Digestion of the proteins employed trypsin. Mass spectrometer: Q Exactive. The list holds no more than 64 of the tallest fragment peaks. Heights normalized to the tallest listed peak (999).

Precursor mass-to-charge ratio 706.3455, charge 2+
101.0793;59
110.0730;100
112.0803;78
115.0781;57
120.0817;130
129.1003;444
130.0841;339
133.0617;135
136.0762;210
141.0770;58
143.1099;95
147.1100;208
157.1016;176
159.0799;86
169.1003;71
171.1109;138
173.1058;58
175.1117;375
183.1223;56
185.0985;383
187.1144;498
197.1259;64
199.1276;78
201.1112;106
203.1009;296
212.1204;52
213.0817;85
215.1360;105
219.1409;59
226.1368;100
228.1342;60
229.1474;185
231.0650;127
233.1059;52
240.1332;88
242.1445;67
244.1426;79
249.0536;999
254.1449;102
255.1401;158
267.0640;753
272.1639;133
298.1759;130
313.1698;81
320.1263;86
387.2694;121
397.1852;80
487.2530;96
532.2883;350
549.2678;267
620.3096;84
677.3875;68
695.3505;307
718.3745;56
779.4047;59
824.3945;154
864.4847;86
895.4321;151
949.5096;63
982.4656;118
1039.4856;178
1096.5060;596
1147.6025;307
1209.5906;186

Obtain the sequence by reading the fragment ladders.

Since the precursor at m/z 706.3455 has charge 2+, its neutral mass is 1410.676 Da.

The y series goes from the C-terminus, and its starting value is water plus a proton (19.018):
y 532.2883: +513.2705 = a stretch that the mass alone does not identify
y 695.3505: +163.0622 = Y
y 824.3945: +129.0440 = E
y 895.4321: +71.0376 = A
y 982.4656: +87.0335 = S
y 1039.4856: +57.0200 = G
y 1096.5060: +57.0204 = G
y 1209.5906: +113.0846 = L/I
From the final y ion to the full peptide (MH+): 202.09 = a gap, perhaps A + M, or T + T

Partial sequence: {202.09}LGGSAEY{513.2705}. Each L may be isoleucine.

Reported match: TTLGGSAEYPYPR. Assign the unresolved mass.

TT weighs 202.095, for the gap of 202.09.
PYPR weighs 513.270, for the gap of 513.2705.
Its calculated mass is 1410.678 Da, and the precursor gives 1410.676.

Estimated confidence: very strong, 99%
Fragment assignments: 136.0762 [imm. Y], 203.1009 [b2], 228.1342 [internal LGG], 298.1759 [b3-H2O], 532.2883 [y4], 695.3505 [y5], 824.3945 [y6], 895.4321 [y7], 982.4656 [y8], 1039.4856 [y9], 1096.5060 [y10], 1209.5906 [y11]